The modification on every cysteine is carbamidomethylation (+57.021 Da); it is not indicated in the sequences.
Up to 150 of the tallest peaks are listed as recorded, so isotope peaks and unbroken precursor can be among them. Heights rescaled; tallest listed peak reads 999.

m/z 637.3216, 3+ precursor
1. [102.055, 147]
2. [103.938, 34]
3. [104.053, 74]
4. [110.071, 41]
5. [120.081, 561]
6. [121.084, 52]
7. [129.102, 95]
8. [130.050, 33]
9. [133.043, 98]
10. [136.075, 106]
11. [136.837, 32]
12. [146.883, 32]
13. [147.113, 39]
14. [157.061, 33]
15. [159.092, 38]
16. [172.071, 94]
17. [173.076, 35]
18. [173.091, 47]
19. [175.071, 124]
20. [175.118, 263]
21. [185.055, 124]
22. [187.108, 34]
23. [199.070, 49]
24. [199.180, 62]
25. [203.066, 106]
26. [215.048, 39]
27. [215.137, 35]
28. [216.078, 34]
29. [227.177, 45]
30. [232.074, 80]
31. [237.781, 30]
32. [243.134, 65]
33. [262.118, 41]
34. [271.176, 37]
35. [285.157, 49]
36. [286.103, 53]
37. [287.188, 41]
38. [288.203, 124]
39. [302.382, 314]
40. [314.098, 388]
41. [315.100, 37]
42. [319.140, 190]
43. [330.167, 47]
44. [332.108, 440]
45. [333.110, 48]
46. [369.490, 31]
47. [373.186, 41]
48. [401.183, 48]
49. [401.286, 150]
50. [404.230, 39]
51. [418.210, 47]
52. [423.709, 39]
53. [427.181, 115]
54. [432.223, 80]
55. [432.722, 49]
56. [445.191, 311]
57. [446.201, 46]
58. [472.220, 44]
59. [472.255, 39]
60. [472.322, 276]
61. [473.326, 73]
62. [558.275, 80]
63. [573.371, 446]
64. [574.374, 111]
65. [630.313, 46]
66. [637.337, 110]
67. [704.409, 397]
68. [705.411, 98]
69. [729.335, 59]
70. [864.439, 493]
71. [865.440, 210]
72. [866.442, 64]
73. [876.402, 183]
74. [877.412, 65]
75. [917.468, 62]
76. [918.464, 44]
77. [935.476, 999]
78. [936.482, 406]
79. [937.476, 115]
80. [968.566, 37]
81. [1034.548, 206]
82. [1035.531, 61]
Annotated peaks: 175.118 [y1] | 288.203 [y2] | 401.286 [y3] | 472.322 [y4] | 573.371 [y5] | 287.188 [y5^2] | 704.409 [y6] | 864.439 [y7] | 935.476 [y8] | 1034.548 [y9] | 203.066 [b2] | 332.108 [b3] | 445.191 [b4] | 558.275 [b5] | 729.335 [b7] | 876.402 [b8] | 271.176 [y2-17] | 917.468 [y8-18] | 185.055 [b2-18] | 314.098 [b3-18] | 427.181 [b4-18] | 175.071 [a2] | 172.071 [internal GN] | 173.091 [internal TA] | 199.180 [internal LI-28] | 215.137 [internal EL-28] | 227.177 [internal LI] | 232.074 [internal AC] | 243.134 [internal EL] | 262.118 [internal NF] | 285.157 [internal IGN] | 319.140 [internal GNF] | 330.167 [internal SEL] | 418.210 [internal GNFV] | 432.223 [internal IGNF] | 102.055 [imm. E] | 104.053 [imm. M] | 120.081 [imm. F] | 133.043 [imm. C(cam)] | 121.084 [imm. F 13C] | 315.100 [b3-18 13C] | 333.110 [b3 13C] | 446.201 [b4 13C] | 473.326 [y4 13C] | 574.374 [y5 13C] | 705.411 [y6 13C] | 865.440 [y7 13C] | 866.442 [y7 13C2] | 877.412 [b8 13C] | 918.464 [y8-18 13C] | 936.482 [y8 13C] | 937.476 [y8 13C2]
Sequence: DSELIGNFVACMTAILR (confidence 99%)
Mods: only the fixed ones; Explained intensity: 84%; Bonds covered: 14 of 16; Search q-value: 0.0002; Stretches of unproven order: D1-S2, G6-N7

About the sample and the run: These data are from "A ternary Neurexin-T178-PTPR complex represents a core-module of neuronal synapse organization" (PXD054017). Organisms in this study: Mus musculus and Rattus norvegicus. Conditions of this sample: material: brain membrane fraction; treatment: none (input membranes); method: Q Exactive HF-X, HCD top25. For digestion, trypsin was used. Peptide fragmentation: HCD.